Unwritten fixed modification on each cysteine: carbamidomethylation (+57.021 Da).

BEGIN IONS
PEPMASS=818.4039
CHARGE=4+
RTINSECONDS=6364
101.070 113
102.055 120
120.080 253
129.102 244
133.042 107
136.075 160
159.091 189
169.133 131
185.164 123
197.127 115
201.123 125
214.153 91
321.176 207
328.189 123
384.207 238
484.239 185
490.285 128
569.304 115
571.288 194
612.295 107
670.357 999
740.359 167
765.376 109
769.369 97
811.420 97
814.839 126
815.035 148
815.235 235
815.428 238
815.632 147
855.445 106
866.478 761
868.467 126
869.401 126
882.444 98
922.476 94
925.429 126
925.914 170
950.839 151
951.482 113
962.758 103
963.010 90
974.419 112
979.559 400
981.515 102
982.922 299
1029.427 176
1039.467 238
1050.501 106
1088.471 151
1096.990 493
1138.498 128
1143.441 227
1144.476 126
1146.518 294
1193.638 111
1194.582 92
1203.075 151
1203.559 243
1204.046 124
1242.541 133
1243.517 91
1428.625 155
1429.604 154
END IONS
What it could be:
1. TPLMQVPVLVDLN[Deamidated]GNHLWVNCEQQYSSK (prob. 55%)
2. TPLMQVPVLVDLNGNHLWVN[Deamidated]CEQQYSSK (prob. 20%)
3. TPLMQVPVLVDLNGN[Deamidated]HLWVNCEQQYSSK (prob. 20%)
The doubt is over which residue is modified.
Ion assignments for the leading candidate:
- b6, 670.36
- b8, 866.48
- y18++, 1096.99
- b9, 979.56
- y16++, 982.92
- y19++, 1146.52
- y1-H2O, 129.10
- y17++, 1039.47
- y3, 321.18
- b5, 571.29
- W immonium, 159.09
- y4, 484.24
- y8, 1029.43
- y6, 740.36
- Y immonium, 136.08
- y11, 1428.63
- y20++, 1203.08
- y18-NH3++, 1088.47
- y10, 1242.54
- VP-CO internal, 169.13
- y7, 869.40
- y15++, 925.43
- E immonium, 102.06
- VP internal, 197.13
- Q immonium, 101.07
- y16-NH3++, 974.42
- b11, 1193.64
- C(cam) immonium, 133.04
- y5, 612.30

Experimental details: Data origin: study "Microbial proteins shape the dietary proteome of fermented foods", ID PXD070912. For digestion, trypsin was used. Fragmentation: HCD; instrument: Orbitrap Exploris 480.